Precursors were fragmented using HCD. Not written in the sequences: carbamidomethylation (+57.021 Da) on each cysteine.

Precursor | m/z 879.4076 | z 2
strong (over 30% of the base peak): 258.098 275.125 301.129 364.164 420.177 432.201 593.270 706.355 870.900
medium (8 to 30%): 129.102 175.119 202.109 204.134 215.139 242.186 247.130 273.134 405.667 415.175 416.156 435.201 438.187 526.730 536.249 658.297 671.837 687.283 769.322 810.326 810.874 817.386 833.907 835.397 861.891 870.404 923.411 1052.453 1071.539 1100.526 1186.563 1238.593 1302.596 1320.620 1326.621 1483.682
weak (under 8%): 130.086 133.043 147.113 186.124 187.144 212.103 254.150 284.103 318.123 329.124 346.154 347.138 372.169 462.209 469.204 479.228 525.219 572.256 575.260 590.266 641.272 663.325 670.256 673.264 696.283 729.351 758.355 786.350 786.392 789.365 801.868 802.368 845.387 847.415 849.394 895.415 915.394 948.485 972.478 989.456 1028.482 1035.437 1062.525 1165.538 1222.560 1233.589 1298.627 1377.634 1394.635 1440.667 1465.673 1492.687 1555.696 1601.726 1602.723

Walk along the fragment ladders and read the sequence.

The precursor, m/z 879.4076 with charge state 2+, has neutral mass 1756.801 Da.

Here is the y series, read from the C-terminus and starting from water plus a proton (19.018):
y1 147.113: +128.095 = K
y2 204.134: +57.021 = G
y3 364.164: +160.030 = C(+57.02)
y4 435.201: +71.037 = A
y5 536.249: +101.048 = T
y6 593.270: +57.021 = G
y7 706.355: +113.085 = L/I
y8 835.397: +129.042 = E
y9 948.485: +113.088 = L/I
y10 1062.525: +114.040 = N
y12 1233.589: +171.064 = maybe G + N; order not shown
y13 1320.620: +87.031 = S
y14 1483.682: +163.062 = Y
Subtracting the last y ion from MH+: 274.13 = tentatively H + H

Reading from the N-terminal end, the b series starts at a proton (1.007):
b2 275.125: +274.118 = tentatively H + H
b3 438.187: +163.062 = Y
b4 525.219: +87.032 = S
b6 696.283: +171.064 = maybe G + N; order not shown
b7 810.326: +114.043 = N
b8 923.411: +113.085 = L/I
b9 1052.453: +129.042 = E
b10 1165.538: +113.085 = L/I
b11 1222.560: +57.022 = G
b13 1394.635: +172.075 = maybe A + T; order not shown
Last b -> MH+ - H2O (whole peptide): 345.16 = unidentified residues

What the steps support is <gap 274.118>YS<gap 171.064>NLELGTACGK; they leave the rest open. Mass does not tell L from I, so L stands for either.

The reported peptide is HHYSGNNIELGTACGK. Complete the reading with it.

HH weighs 274.118, for the gap of 274.118.
GN weighs 171.064, for the gap of 171.064.
Whole peptide: calculated 1756.795 Da, measured 1756.801.

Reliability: 0.99
Fragment ions:
147.113 y1
204.134 y2
364.164 y3
435.201 y4
536.249 y5
593.270 y6
706.355 y7
835.397 y8
948.485 y9
1062.525 y10
1233.589 y12
1320.620 y13
1483.682 y14
810.874 y15++
275.125 b2
438.187 b3
525.219 b4
696.283 b6
810.326 b7
923.411 b8
462.209 b8++
1052.453 b9
526.730 b9++
1165.538 b10
1222.560 b11
1394.635 b13
129.102 y1-H2O
130.086 y1-NH3
186.124 y2-H2O
346.154 y3-H2O
347.138 y3-NH3
575.260 y6-H2O
817.386 y8-H2O
1465.673 y14-H2O
1602.723 y15-H2O
801.868 y15-H2O++
802.368 y15-NH3++
420.177 b3-H2O
769.322 b14-NH3++
247.130 a2
895.415 a8
870.404 precursor-H2O++
273.134 int. HY-CO
301.129 int. HY
133.043 imm. C(cam)